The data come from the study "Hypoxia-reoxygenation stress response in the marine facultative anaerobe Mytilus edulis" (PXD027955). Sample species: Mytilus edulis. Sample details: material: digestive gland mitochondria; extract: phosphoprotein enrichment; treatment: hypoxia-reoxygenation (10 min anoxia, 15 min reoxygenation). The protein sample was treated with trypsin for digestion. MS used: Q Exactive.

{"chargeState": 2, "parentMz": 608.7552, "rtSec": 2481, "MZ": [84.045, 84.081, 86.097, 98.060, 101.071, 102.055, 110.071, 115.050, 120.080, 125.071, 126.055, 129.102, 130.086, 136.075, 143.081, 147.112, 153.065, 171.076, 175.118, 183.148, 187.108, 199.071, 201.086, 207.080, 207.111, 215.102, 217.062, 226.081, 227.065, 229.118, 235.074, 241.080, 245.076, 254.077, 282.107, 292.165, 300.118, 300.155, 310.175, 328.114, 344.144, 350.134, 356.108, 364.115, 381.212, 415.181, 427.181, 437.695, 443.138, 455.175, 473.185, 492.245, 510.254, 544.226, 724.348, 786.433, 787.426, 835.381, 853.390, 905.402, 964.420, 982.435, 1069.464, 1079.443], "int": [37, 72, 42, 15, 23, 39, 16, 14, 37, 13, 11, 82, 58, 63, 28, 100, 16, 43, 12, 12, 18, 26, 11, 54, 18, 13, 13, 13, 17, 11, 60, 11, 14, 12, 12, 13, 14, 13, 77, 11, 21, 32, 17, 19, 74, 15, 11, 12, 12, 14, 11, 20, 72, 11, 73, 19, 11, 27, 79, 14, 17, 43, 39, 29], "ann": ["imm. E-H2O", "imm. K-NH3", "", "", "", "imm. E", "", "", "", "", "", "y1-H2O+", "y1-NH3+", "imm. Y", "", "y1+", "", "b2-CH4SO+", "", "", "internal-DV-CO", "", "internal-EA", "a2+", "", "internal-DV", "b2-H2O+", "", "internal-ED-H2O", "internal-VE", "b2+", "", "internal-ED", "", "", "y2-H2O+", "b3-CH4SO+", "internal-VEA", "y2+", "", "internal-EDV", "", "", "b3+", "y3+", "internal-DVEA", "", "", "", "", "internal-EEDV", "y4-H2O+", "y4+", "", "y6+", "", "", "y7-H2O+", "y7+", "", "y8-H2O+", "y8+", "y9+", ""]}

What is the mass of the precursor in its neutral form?
The calculation (m/z − 1.00728) × 2 returns 1215.496 Da.

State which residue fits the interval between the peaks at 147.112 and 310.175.
It works out to 163.063, which fits tyrosine (Y) (residue mass 163.063).

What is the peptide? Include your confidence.
#1 M[Oxidation]SEEDVEAYK [very strong, 99%]

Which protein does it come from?
EPHX4 (MEDL_55309, A0A8S3UBB1), residues 188 to 197 (shared; other genes: 1).